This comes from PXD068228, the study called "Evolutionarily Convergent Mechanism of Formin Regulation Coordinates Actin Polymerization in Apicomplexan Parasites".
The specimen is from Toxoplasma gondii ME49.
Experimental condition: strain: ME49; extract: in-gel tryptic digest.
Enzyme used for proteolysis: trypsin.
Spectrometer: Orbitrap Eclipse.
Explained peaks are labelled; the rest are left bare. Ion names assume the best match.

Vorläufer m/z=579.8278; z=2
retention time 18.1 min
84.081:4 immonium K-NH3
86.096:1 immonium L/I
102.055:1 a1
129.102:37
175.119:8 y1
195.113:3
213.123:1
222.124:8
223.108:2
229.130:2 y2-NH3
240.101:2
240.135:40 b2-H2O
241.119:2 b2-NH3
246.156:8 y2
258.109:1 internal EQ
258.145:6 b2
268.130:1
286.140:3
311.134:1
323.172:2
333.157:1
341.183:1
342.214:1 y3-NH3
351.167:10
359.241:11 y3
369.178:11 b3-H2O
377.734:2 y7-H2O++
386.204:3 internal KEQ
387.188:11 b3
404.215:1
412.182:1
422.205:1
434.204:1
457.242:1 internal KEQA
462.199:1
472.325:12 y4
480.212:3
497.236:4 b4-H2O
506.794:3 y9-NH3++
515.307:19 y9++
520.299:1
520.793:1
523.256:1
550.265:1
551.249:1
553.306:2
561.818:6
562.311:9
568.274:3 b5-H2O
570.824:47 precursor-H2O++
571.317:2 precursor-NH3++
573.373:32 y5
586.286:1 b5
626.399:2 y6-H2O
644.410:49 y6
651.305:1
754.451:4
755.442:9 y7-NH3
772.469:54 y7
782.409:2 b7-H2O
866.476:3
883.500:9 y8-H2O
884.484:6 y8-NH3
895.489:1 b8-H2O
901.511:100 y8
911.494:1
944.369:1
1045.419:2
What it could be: {"EKEQATLLAR": "firm, 99%"}
Elemental formula: C49H87N15O17
Monoisotopic mass: 1157.6404 Da
Bond coverage: 9 of 9
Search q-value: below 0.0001
Organism: Toxoplasma gondii
Observed mass: 1157.641 Da
Order not shown by the fragments: none